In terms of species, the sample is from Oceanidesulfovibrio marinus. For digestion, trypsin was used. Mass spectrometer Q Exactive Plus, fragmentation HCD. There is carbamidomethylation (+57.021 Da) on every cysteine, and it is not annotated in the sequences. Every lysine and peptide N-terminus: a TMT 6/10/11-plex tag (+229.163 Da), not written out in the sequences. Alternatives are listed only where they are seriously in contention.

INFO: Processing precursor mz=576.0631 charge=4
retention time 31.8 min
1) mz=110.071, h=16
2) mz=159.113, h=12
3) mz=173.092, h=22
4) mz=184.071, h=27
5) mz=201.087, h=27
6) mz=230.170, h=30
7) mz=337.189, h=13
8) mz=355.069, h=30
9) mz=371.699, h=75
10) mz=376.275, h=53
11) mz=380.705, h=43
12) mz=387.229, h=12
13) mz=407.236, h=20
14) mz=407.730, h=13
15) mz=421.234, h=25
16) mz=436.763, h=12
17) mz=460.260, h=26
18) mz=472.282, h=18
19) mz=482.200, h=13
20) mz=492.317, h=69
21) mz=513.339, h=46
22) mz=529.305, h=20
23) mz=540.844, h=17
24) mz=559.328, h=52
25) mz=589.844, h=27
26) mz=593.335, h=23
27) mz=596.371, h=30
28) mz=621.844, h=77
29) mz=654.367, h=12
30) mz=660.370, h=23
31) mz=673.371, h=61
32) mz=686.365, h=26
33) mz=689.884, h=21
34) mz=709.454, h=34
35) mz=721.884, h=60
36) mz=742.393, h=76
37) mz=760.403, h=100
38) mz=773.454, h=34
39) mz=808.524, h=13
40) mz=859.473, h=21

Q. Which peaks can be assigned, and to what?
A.
376.275  y1+
513.339  y2+
660.370  y3+
773.454  y4+
387.229  y4++
436.763  y5++
472.282  y6++
529.305  y7++
593.335  y9++
621.844  y10++
686.365  y11++
721.884  y12++
460.260  b2+
559.328  b3+
673.371  b4+
760.403  b5+
859.473  b6+
596.371  y3-CH4SO+
709.454  y4-CH4SO+
808.524  y5-CH4SO+
589.844  y10-CH4SO++
654.367  y11-CH4SO++
689.884  y12-CH4SO++
742.393  b5-H2O+
173.092  internal AE-CO
201.087  internal AE
110.071  Imm-H
230.170  cleaved tag

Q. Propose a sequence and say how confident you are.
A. {"ETVNSVAEGGANAVLM[Oxidation]HK": "99%"}

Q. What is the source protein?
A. 2-amino-3,7-dideoxy-D-threo-hept-6-ulosonate synthase (DQK91_05050, A0A6P1ZKA1), residues 42 to 59.

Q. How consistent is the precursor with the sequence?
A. Calculation gives m/z 576.0623, hence an error of +1.4 ppm.

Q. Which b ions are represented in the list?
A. b2, b3, b4, b5 and b6.